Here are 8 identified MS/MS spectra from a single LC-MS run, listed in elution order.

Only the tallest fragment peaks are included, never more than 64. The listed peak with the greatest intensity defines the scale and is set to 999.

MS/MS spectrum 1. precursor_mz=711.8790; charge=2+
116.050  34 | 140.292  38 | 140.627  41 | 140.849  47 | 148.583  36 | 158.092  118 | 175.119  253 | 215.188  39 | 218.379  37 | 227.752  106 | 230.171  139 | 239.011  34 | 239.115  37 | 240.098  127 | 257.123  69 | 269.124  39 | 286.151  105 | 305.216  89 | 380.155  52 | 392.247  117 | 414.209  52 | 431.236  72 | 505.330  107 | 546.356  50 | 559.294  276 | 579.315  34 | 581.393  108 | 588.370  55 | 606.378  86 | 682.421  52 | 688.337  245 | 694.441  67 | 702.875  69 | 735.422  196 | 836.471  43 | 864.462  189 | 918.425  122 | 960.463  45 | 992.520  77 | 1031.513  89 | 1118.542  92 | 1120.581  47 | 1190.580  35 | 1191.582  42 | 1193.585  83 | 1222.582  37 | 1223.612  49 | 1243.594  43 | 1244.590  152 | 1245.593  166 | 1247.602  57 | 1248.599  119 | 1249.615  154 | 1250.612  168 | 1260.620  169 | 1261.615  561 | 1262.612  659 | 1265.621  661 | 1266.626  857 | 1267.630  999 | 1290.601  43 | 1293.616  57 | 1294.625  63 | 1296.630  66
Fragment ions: 175.119: y1 +R; 431.236: y3 +QQ; 559.294: y4 +Q; 688.337: y5 +E; 918.425: y7 +TE; 1031.513: y8 +L; 392.247: b1 +[+304.2071]-S; 505.330: b2 +L; 606.378: b3 +T; 735.422: b4 +E; 864.462: b5 +E; 992.520: b6 +Q; 1120.581: b7 +Q; 158.092: y1-NH3; 286.151: y2-NH3; 414.209: y3-NH3; 588.370: b3-H2O; 836.471: a5; 702.875: parent-H2O++; 305.216: cleaved tag
Suggested sequence: [+304.2071]-SLTEEQQQR (very strong)

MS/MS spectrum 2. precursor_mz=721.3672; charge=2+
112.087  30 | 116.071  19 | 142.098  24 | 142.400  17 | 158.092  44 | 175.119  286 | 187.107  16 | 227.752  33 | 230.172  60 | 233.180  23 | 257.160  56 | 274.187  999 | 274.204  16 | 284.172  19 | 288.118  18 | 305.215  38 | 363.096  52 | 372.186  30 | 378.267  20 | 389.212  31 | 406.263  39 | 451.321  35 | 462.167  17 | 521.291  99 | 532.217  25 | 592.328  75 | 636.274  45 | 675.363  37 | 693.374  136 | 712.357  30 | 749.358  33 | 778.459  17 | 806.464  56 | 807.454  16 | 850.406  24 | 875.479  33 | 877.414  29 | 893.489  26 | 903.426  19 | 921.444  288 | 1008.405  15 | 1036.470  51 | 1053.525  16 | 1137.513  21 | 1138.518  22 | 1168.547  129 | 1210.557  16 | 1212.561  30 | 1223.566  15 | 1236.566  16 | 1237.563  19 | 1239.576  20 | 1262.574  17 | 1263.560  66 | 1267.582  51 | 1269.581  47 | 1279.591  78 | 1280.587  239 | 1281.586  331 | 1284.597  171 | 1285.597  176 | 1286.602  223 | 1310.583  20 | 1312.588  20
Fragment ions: 175.119: y1 +R; 274.187: y2 +V; 389.212: y3 +D; 636.274: y5 +SC[+57.0215]; 749.358: y6 +L; 850.406: y7 +T; 921.444: y8 +A; 1036.470: y9 +D; 406.263: b1 +[+304.2071]-T; 521.291: b2 +D; 592.328: b3 +A; 693.374: b4 +T; 806.464: b5 +L; 893.489: b6 +S; 1053.525: b7 +C[+57.0215]; 1168.547: b8 +D; 158.092: y1-NH3; 257.160: y2-NH3; 372.186: y3-NH3; 532.217: y4-NH3; 903.426: y8-H2O; 675.363: b4-H2O; 875.479: b6-H2O; 378.267: a1; 778.459: a5; 712.357: parent-H2O++; 288.118: internal-DAT; 363.096: internal-SC[+57.0215]D; 462.167: internal-SC[+57.0215]DV; 112.087: imm(R-NH3); 305.215: cleaved tag
Suggested sequence: [+304.2071]-TDATLSC[+57.0215]DVR (very strong)

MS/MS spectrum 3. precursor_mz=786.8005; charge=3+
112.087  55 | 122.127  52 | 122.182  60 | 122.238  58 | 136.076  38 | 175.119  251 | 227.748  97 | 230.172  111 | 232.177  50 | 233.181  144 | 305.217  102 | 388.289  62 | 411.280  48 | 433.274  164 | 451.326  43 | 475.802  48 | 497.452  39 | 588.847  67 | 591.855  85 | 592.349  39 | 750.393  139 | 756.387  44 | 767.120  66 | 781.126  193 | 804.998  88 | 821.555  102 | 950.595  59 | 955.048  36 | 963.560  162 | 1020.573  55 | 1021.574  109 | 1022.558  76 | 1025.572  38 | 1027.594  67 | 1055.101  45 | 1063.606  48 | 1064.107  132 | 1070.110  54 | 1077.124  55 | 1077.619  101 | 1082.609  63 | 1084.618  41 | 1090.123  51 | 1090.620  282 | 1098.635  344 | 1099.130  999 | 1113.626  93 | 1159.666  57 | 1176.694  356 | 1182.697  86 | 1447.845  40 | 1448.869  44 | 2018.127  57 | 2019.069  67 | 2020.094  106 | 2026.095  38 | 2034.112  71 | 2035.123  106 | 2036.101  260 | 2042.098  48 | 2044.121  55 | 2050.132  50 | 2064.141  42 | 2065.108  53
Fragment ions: 175.119: y1 +R; 821.555: y4 +TLK[+304.2071]; 411.280: y4++; 950.595: y5 +E; 475.802: y5++; 1176.694: y7 +PE; 588.847: y7++; 804.998: y8++ +K[+304.2071]; 963.560: y11++ +STE; 433.274: b1 +[+304.2071]-Q; 750.393: b4 +STE; 1182.697: b5 +K[+304.2071]; 591.855: b5++; 1159.666: y7-NH3; 955.048: y11-NH3++; 781.126: parent-NH3+++; 112.087: imm(R-NH3); 305.217: cleaved tag
Suggested sequence: [+304.2071]-QSTEK[+304.2071]PEETLK[+304.2071]R (very strong)

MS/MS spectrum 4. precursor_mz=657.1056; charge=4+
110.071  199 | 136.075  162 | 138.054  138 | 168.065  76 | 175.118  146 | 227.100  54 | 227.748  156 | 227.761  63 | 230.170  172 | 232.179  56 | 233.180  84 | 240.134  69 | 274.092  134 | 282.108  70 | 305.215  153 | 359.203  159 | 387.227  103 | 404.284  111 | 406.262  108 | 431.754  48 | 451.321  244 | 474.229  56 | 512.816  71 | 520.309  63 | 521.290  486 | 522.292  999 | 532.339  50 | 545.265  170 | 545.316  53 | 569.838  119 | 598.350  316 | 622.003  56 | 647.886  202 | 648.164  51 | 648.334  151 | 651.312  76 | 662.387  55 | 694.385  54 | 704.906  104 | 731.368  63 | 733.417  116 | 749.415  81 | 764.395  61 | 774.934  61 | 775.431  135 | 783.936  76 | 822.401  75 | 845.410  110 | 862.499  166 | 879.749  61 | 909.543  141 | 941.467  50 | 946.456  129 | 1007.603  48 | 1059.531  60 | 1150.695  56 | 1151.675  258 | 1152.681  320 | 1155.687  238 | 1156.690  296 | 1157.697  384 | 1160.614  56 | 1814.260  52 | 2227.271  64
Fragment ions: 175.118: y1 +R; 359.203: y3 +SP; 474.229: y4 +D; 545.265: y5 +A; 845.410: y8 +SNV; 946.456: y9 +T; 1059.531: y10 +L; 512.816: b4++; 569.838: b5++ +N; 598.350: b6++ +G; 647.886: b7++ +V; 704.906: b8++ +N; 733.417: b9++ +G; 783.936: b10++ +T; 1007.603: b4-NH3; 774.934: b10-H2O++; 775.431: b10-NH3++; 305.215: cleaved tag
Suggested sequence: [+304.2071]-K[+304.2071]GTENGVNGTLTSNVADSPR (very strong)

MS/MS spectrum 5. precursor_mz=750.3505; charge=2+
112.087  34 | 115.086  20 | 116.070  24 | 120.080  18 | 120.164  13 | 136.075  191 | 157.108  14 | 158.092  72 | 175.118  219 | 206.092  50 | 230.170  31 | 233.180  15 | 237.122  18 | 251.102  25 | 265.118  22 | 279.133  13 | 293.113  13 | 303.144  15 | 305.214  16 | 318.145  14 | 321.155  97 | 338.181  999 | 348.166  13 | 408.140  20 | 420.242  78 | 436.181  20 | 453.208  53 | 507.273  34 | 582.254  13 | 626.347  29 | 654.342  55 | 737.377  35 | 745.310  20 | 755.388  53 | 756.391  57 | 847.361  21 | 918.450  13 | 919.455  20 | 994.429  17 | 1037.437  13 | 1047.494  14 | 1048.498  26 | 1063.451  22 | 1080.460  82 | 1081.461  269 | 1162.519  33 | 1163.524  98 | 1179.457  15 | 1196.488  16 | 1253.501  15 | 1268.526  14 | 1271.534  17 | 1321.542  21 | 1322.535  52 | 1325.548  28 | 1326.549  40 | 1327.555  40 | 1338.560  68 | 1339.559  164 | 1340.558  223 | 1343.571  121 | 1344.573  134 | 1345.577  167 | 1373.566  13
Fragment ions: 175.118: y1 +R; 338.181: y2 +Y; 453.208: y3 +D; 582.254: y4 +E; 745.310: y5 +Y; 1080.460: y8 +SFT; 420.242: b1 +[+304.2071]-D; 507.273: b2 +S; 654.342: b3 +F; 755.388: b4 +T; 918.450: b5 +Y; 1047.494: b6 +E; 1162.519: b7 +D; 157.108: y1-H2O; 158.092: y1-NH3; 321.155: y2-NH3; 436.181: y3-NH3; 737.377: b4-H2O; 626.347: a3; 237.122: internal-TY-CO; 265.118: internal-TY; 293.113: internal-YE; 408.140: internal-YED; 112.087: imm(R-NH3); 120.080: imm(F); 136.075: imm(Y); 305.214: cleaved tag
Suggested sequence: [+304.2071]-DSFTYEDYR (very strong)

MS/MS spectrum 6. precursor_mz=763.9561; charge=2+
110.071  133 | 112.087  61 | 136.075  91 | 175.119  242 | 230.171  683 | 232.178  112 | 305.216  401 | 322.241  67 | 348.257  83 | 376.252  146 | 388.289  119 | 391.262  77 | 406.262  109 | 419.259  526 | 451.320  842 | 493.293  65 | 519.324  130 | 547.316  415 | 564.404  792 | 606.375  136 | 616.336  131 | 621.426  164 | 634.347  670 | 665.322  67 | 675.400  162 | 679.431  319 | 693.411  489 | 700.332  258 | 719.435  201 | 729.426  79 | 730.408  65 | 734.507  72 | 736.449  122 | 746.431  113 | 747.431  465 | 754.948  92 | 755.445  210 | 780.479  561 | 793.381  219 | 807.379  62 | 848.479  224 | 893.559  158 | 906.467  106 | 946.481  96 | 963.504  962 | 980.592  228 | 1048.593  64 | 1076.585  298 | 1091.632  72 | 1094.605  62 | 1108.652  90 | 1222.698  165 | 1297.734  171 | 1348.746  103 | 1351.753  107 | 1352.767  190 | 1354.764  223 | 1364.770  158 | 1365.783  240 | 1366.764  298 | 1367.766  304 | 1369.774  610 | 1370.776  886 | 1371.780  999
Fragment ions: 451.320: y1 +K[+304.2071]; 564.404: y2 +L; 679.431: y3 +D; 780.479: y4 +T; 893.559: y5 +I; 980.592: y6 +S; 1108.652: y7 +Q; 419.259: b1 +[+304.2071]-N; 547.316: b2 +Q; 634.347: b3 +S; 747.431: b4 +I; 848.479: b5 +T; 963.504: b6 +D; 1076.585: b7 +L; 1091.632: y7-NH3; 616.336: b3-H2O; 729.426: b4-H2O; 730.408: b4-NH3; 946.481: b6-NH3; 391.262: a1; 519.324: a2; 719.435: a4; 1048.593: a7; 754.948: parent-H2O++; 755.445: parent-NH3++; 305.216: cleaved tag
Suggested sequence: [+304.2071]-NQSITDLK[+304.2071] (very strong)

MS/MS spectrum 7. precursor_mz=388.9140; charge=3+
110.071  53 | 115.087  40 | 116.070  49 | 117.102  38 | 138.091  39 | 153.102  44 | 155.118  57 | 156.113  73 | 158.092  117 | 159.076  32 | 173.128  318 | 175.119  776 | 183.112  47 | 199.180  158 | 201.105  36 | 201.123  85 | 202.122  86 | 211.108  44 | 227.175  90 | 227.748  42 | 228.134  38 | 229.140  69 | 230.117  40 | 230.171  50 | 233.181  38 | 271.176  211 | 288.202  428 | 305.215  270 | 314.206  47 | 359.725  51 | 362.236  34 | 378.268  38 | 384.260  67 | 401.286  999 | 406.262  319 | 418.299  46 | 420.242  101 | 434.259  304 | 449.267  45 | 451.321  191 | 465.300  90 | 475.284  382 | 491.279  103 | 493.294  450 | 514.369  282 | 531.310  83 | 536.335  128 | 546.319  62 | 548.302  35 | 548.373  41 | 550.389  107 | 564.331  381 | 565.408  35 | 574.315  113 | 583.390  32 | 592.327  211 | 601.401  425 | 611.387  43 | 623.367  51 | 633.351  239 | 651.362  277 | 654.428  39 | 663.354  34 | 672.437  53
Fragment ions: 175.119: y1 +R; 288.202: y2 +L; 401.286: y3 +I; 514.369: y4 +I; 601.401: y5 +S; 672.437: y6 +A; 406.262: b1 +[+304.2071]-T; 493.294: b2 +S; 564.331: b3 +A; 651.362: b4 +S; 158.092: y1-NH3; 271.176: y2-NH3; 384.260: y3-NH3; 583.390: y5-H2O; 654.428: y6-H2O; 475.284: b2-H2O; 546.319: b3-H2O; 633.351: b4-H2O; 378.268: a1; 465.300: a2; 536.335: a3; 623.367: a4; 159.076: internal-SA; 173.128: internal-SI-CO; 183.112: internal-SI-H2O; 199.180: internal-II-CO; 201.123: internal-SI; 227.175: internal-II; 314.206: internal-SII; 305.215: cleaved tag
Suggested sequence: [+304.2071]-TSASIILR (very strong)

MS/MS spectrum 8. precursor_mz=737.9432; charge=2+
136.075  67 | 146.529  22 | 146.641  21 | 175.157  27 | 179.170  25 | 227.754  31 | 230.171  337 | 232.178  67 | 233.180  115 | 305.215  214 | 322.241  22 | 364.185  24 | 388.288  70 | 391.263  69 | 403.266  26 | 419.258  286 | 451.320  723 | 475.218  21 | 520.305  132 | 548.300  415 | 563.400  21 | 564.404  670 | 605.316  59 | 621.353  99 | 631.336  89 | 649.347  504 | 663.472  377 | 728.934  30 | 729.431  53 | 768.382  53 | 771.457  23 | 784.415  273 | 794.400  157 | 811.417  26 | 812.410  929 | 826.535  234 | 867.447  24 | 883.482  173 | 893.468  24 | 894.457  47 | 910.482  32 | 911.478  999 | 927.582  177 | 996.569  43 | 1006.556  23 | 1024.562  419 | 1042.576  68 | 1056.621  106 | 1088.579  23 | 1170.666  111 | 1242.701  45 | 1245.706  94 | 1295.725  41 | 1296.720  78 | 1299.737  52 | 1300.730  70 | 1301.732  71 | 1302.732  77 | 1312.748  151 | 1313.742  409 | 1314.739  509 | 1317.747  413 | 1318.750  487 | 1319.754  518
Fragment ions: 451.320: y1 +K[+304.2071]; 564.404: y2 +L; 663.472: y3 +V; 826.535: y4 +Y; 927.582: y5 +T; 1056.621: y6 +E; 419.258: b1 +[+304.2071]-N; 548.300: b2 +E; 649.347: b3 +T; 812.410: b4 +Y; 911.478: b5 +V; 1024.562: b6 +L; 631.336: b3-H2O; 794.400: b4-H2O; 893.468: b5-H2O; 894.457: b5-NH3; 1006.556: b6-H2O; 391.263: a1; 520.305: a2; 621.353: a3; 784.415: a4; 883.482: a5; 996.569: a6; 728.934: parent-H2O++; 729.431: parent-NH3++; 364.185: internal-TYV; 136.075: imm(Y); 305.215: cleaved tag
Suggested sequence: [+304.2071]-NETYVLK[+304.2071] (very strong)

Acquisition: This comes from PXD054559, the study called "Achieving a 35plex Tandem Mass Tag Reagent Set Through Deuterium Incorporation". Sample: Homo sapiens. The sample: material: cells. Proteins were proteolysed with trypsin. MS/MS fragmentation: HCD.